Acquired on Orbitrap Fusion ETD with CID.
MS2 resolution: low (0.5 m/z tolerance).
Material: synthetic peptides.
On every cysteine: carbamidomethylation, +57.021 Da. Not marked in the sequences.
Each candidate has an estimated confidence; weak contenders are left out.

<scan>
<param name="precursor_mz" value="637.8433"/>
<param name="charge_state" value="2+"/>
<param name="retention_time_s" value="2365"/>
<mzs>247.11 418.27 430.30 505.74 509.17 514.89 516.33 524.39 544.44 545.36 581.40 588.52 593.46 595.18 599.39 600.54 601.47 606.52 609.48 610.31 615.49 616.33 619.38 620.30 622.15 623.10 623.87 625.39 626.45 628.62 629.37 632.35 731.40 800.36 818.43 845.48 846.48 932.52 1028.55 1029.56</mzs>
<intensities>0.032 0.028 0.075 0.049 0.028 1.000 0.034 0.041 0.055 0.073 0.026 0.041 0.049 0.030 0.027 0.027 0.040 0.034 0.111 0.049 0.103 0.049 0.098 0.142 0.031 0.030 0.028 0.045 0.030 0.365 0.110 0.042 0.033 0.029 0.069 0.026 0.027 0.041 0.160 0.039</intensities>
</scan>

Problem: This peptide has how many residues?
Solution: The peptide is 12 residues long.

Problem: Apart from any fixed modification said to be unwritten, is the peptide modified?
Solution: No modifications to list.

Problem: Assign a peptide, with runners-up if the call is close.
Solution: VFPLSVSDSPAR
ID confidence: 99%

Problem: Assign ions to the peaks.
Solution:
m/z 247.11: b2
m/z 430.30: y4
m/z 514.89: y10²⁺
m/z 516.33: a5
m/z 544.44: b5
m/z 545.36: y5
m/z 588.52: y11²⁺
m/z 625.39: b6-H2O
m/z 628.62: precursor-H2O²⁺
m/z 632.35: y6
m/z 731.40: y7
m/z 800.36: y8-H2O
m/z 818.43: y8
m/z 845.48: b8
m/z 932.52: b9
m/z 1028.55: y10
m/z 1029.56: b10

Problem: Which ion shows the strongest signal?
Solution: That peak, m/z 514.89, is y10²⁺: the last 10 residues (PLSVSDSPAR), charge 2+.

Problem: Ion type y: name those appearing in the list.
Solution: y4, y5, y6, y7, y8, y10 and y11.